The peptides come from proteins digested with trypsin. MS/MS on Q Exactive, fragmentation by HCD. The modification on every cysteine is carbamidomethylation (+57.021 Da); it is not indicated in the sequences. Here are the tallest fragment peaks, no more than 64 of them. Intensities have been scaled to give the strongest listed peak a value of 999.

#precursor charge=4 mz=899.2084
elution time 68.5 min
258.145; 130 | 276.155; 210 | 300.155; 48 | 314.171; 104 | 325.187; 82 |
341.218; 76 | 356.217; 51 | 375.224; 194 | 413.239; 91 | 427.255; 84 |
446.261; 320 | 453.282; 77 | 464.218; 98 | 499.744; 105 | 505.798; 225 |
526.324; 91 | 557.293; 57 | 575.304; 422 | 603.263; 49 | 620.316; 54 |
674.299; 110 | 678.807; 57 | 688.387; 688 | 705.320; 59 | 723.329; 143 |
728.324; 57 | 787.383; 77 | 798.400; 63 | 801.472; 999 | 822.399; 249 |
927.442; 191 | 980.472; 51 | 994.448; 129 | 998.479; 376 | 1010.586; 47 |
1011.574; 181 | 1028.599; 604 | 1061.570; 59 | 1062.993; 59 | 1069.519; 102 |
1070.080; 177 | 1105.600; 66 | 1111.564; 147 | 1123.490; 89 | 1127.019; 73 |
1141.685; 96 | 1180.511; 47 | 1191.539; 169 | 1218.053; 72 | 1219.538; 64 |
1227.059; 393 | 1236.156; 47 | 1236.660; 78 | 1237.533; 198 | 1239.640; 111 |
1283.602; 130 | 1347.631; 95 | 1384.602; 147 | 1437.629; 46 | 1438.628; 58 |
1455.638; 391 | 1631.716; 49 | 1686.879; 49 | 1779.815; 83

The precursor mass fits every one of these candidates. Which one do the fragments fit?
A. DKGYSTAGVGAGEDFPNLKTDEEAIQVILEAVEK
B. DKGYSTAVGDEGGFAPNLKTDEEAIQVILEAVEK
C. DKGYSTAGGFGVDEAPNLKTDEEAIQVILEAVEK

B, DKGYSTAVGDEGGFAPNLKTDEEAIQVILEAVEK. For the b and y ions, the match counts are 20 for A, 28 for B and 22 for C.

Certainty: 99%
Matched peaks: 258.145 -> y2-H2O | 276.155 -> y2 | 300.155 -> EAV internal | 314.171 -> EAI internal | 325.187 -> PNL internal | 341.218 -> IQV internal | 356.217 -> ILE internal | 375.224 -> y3 | 413.239 -> LEAV internal | 427.255 -> ILEA internal | 446.261 -> y4 | 453.282 -> PNLK internal | 464.218 -> b4 | 505.798 -> y9-H2O(2+) | 557.293 -> y5-H2O | 575.304 -> y5 | 688.387 -> y6 | 705.320 -> b7-H2O | 723.329 -> b7 | 728.324 -> b15(2+) | 801.472 -> y7 | 822.399 -> b8 | 994.448 -> b10 | 1010.586 -> y9-H2O | 1011.574 -> y9-NH3 | 1028.599 -> y9 | 1061.570 -> y19-NH3(2+) | 1070.080 -> y19(2+) | 1105.600 -> y20(2+) | 1123.490 -> b11 | 1127.019 -> b22(2+) | 1141.685 -> y10 | 1180.511 -> b12 | 1191.539 -> b23(2+) | 1218.053 -> b24-H2O(2+) | 1227.059 -> b24(2+) | 1236.156 -> y23(2+) | 1236.660 -> y23(2+)+i | 1237.533 -> b13 | 1283.602 -> b25(2+) | 1347.631 -> b26(2+) | 1384.602 -> b14 | 1437.629 -> b15-H2O | 1438.628 -> b15-H2O+i | 1455.638 -> b15 | 1686.879 -> y15 | 1779.815 -> b18